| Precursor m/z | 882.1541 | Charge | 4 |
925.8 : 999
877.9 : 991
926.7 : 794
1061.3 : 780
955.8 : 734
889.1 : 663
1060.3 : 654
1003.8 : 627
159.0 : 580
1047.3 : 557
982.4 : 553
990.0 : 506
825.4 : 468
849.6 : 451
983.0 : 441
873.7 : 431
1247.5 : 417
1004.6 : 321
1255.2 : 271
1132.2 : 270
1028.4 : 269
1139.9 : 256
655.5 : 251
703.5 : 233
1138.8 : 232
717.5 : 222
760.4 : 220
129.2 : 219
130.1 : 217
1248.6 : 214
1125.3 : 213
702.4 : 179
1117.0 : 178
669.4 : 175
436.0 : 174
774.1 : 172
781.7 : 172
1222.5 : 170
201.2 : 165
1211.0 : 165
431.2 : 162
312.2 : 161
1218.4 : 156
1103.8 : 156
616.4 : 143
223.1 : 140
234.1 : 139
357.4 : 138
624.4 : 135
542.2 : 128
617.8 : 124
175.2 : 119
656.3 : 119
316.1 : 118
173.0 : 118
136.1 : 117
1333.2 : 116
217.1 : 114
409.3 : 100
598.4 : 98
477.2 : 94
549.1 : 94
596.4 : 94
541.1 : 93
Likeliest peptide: RLSENNCSLDDWEIGAGHLSSSAFN[Deamidated]SEKNESK, probability 0.40; else RLSENNCSLDDWEIGAGHLSSSAFNSEKN[Deamidated]ESK, probability 0.25
Precursor neutral mass: 3524.587 Da
Assigned peaks, taking the likeliest candidate: 129.2 (a1 or y1-H2O); 159.0 (imm. W); 217.1 (y2-NH3); 234.1 (y2); 409.3 (b7^2+); 477.2 (y4); 542.2 (y9^2+); 617.8 (y18^3+); 624.4 (b11^2+); 655.5 (y19^3+); 717.5 (b12^2+); 760.4 (y21^3+); 877.9 (precursor-H2O^4+); 925.8 (y18^2+); 982.4 (y19^2+); 1047.3 (y20^2+); 1139.9 (y21^2+); 1222.5 (b23^2+); 1247.5 (b11); 1248.6 (b11 isotope); 1255.2 (y23^2+)

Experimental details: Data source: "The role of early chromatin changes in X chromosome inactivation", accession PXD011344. Sample origin: Mus musculus. The study examines the order of chromatin and transcription changes during X chromosome loss of activity, induced by doxycycline-driven Xist expression in female mouse embryonic stem cells. To find HDAC3 interaction partners, anti-FLAG immunoprecipitations from endogenously 3xFLAG-tagged HDAC3 cells were compared with untagged parental cells by label-free mass spectrometry, in five replicates each. Sample details: strain: TX1072 female embryonic stem cell line or derived clone; material: embryonic stem cell nuclear extract; extract: anti-FLAG immunoprecipitation, on-bead digest. The proteins underwent trypsin digestion. Fragment spectra were generated by HCD and measured on Orbitrap Fusion. Fragment tolerance: 0.5 m/z.